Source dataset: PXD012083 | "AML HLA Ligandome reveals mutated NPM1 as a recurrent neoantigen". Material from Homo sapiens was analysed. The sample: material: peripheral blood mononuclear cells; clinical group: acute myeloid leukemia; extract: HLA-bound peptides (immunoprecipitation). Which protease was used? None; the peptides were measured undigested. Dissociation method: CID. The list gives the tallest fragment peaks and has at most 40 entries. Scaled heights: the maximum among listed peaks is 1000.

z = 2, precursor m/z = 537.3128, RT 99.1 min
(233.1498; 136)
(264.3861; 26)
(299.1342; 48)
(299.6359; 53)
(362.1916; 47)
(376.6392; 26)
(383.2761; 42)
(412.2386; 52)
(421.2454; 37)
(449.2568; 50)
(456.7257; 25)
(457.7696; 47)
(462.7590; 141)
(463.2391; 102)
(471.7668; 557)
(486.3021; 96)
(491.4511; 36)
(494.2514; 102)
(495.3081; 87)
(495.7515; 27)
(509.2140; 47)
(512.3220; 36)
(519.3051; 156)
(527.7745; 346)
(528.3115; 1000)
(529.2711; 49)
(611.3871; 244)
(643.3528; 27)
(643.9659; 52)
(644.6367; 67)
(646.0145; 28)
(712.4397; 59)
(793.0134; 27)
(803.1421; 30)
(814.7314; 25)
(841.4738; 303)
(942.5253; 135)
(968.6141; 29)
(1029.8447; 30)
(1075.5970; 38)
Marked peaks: y2 +TI at 233.1498, y3 +E at 362.1916, y4 +T at 463.2391, b3 +RLI at 383.2761, b4 +E at 512.3220, b5 +V at 611.3871, b6 +T at 712.4397, b7 +E at 841.4738, b7²⁺ at 421.2454, b8 +T at 942.5253, b8²⁺ at 471.7668, b7-H2O²⁺ at 412.2386, b8-H2O²⁺ at 462.7590, precursor-H2O²⁺ at 528.3115
Peptide matches:
1) RLIEVTETI	near certain
Mods: none | Chemical formula: C47H84N12O16 | Calculated mass: 1072.6128 Da | Error: -1.7 ppm | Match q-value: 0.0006 | Precursor neutral mass: 1072.611 Da